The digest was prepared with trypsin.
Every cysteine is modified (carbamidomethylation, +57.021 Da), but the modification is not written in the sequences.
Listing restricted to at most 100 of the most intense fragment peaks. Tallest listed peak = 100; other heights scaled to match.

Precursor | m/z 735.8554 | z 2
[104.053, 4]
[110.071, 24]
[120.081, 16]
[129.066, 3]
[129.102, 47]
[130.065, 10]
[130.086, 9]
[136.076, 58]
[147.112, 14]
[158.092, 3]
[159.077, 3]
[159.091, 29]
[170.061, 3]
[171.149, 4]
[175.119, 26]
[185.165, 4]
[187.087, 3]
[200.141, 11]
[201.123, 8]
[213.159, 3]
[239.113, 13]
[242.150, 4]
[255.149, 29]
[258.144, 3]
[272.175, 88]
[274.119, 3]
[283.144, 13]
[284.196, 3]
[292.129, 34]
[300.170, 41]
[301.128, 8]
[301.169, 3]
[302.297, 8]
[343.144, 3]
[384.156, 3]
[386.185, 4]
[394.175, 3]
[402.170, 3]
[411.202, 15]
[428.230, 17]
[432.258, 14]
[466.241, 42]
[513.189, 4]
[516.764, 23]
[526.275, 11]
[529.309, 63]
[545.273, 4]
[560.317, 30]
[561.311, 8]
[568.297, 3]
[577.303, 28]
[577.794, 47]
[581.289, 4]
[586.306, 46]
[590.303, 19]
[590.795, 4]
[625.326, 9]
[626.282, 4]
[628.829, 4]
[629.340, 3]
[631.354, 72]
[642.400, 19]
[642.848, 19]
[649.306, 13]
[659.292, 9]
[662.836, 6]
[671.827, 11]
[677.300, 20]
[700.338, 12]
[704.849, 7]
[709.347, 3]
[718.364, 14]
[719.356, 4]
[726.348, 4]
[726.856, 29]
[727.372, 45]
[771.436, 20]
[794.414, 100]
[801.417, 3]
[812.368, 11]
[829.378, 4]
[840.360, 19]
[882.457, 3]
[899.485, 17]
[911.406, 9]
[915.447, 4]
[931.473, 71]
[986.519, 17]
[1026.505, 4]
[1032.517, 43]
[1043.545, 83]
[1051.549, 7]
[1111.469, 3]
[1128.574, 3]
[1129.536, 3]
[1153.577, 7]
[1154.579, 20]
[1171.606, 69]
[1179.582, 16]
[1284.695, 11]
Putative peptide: AGYFTHYAGAGTVR 90%
Formula: C67H95N19O19; Calculated mass: 1469.7052 Da; Precursor error: -6.1 ppm; Backbone bonds with an ion: 10 of 13; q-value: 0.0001; Observed mass: 1469.696 Da; Residues the ladder does not order: G9-A10, G11-V13
Annotated peaks: [(175.119, "y1"), (432.258, "y4"), (560.317, "y6"), (631.354, "y7"), (794.414, "y8"), (931.473, "y9"), (466.241, "y9^2"), (1032.517, "y10"), (516.764, "y10^2"), (1179.582, "y11"), (590.303, "y11^2"), (671.827, "y12^2"), (700.338, "y13^2"), (129.066, "b2"), (292.129, "b3"), (677.300, "b6"), (840.360, "b7"), (911.406, "b8"), (158.092, "y1-NH3"), (581.289, "y11-H2O^2"), (662.836, "y12-H2O^2"), (274.119, "b3-H2O"), (659.292, "b6-H2O"), (649.306, "a6"), (812.368, "a7"), (726.856, "p-H2O^2"), (159.077, "internal GT"), (201.123, "internal TV"), (239.113, "internal TH"), (258.144, "internal GTV"), (301.128, "internal HY"), (386.185, "internal FTH"), (110.071, "imm(H)"), (120.081, "imm(F)"), (136.076, "imm(Y)")]
Likely also present: WLQGSQELPREK [z=2] - y1 147.112, b2 300.170, b3 428.230, y4 529.309, y6 771.436, b7 829.378, y8 986.519, y9 1043.545, y10 1171.606, y11 1284.695